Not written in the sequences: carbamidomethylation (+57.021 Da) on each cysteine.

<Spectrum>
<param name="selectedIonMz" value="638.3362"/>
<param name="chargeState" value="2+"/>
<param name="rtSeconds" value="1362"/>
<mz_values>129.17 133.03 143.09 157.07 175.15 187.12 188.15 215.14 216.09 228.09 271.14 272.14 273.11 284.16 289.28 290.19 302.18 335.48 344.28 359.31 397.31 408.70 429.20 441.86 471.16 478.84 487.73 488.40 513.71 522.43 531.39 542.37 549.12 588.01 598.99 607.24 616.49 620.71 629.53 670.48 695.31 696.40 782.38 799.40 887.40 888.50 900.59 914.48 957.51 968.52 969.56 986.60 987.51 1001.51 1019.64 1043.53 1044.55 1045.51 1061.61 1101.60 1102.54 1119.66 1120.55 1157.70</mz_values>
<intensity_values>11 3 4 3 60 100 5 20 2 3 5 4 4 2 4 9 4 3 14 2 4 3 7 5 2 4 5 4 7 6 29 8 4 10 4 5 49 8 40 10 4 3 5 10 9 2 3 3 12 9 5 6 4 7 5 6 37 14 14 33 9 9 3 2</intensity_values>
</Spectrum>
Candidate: TLSGTEQIRDR
Certainty: almost certain
Mods: none
Calculated mass: 1274.6579 Da
Backbone bonds with an ion: 7 of 10
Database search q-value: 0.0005
Residues whose order the peaks leave open: T5-E6, Q7-R9
Fragment ions: 175.15 (y1), 290.19 (y2), 344.28 (y5²⁺), 1061.61 (y9), 531.39 (y9²⁺), 588.01 (y10²⁺), 215.14 (b2), 302.18 (b3), 359.31 (b4), 986.60 (b9), 1101.60 (b10), 157.07 (y1-H2O), 429.20 (y3-NH3), 542.37 (y4-NH3), 670.48 (y5-NH3), 799.40 (y6-NH3), 900.59 (y7-NH3), 957.51 (y8-NH3), 1043.53 (y9-H2O), 1044.55 (y9-NH3), 1157.70 (y10-NH3), 284.16 (b3-H2O), 968.52 (b9-H2O), 187.12 (a2), 629.53 (precursor-H2O²⁺), 987.51 (b9 M+1), 1045.51 (y9-NH3 M+1), 1102.54 (b10 M+1)

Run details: Species sampled: Mycolicibacterium smegmatis. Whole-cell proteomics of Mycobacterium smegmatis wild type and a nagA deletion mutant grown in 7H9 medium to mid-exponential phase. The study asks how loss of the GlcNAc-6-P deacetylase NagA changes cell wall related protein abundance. The sample: material: whole cells; medium: Middlebrook 7H9; time: mid-exponential phase (OD600 0.8); genotype: nagA deletion mutant. The enzyme used for digestion was trypsin. Instrument of acquisition: Orbitrap Fusion. Fragment tolerance: 0.5 m/z.